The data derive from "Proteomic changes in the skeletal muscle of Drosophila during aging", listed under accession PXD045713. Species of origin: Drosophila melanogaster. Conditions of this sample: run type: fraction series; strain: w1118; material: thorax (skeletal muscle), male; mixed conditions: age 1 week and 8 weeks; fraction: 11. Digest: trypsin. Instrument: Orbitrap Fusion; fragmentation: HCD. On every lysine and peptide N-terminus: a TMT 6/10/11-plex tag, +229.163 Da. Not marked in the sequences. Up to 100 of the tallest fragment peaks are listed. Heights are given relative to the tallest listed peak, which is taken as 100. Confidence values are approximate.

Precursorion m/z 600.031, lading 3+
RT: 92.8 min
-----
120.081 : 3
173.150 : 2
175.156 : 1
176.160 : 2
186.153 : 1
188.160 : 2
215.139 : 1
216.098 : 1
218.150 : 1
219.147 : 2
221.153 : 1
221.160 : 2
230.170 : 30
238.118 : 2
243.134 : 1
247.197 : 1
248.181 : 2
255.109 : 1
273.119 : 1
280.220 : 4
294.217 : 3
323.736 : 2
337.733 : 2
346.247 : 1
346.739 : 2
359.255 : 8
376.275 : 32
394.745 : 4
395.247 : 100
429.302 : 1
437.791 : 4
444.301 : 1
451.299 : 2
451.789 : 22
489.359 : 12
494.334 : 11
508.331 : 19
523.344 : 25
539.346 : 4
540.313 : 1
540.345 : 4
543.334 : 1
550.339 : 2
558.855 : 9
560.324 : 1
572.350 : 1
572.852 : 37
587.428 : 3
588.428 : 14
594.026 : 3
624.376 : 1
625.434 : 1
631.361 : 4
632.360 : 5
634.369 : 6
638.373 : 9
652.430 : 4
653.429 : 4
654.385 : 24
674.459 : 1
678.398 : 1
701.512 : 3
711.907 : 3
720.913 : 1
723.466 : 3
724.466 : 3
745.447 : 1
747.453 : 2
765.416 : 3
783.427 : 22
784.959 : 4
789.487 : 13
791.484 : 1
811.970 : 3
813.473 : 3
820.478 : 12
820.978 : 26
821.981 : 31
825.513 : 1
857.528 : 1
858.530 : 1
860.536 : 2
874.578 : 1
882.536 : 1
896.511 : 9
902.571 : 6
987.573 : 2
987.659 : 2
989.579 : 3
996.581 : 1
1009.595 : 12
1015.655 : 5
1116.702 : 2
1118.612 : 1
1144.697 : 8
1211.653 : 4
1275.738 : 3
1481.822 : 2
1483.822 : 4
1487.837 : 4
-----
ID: KSDLLEMFK
Reliability: very strong
Chemical formula: C74[13C]12H143N14[15N]3O21S
Calculated mass: 1797.0679 Da
Bond coverage: 8 of 8
Protein match: threonine--tRNA ligase (ThrRS, Q8MRL7)
Protein positions: 249-257
Residues the ladder does not order: none
What each peak is: imm. F = 120.081, internal-LE-CO = 215.139, whole tag = 230.170, internal-LE = 243.134, b1 2+ = 294.217, b2 2+ = 337.733, y1 = 376.275, b3 2+ = 395.247, b4 2+ = 451.789, b5 2+ = 508.331, y2 = 523.344, b6 2+ = 572.852, b1 = 587.428, parent-H2O 3+ = 594.026, b7 2+ = 638.373, y3 = 654.385, b2 = 674.459, b8 2+ = 711.907, y4-H2O = 765.416, y4 = 783.427, b3 = 789.487, a4 = 874.578, y5 = 896.511, b4 = 902.571, a5 = 987.659, y6 = 1009.595, b5 = 1015.655, a6 = 1116.702, b6 = 1144.697, y8 = 1211.653, b7 = 1275.738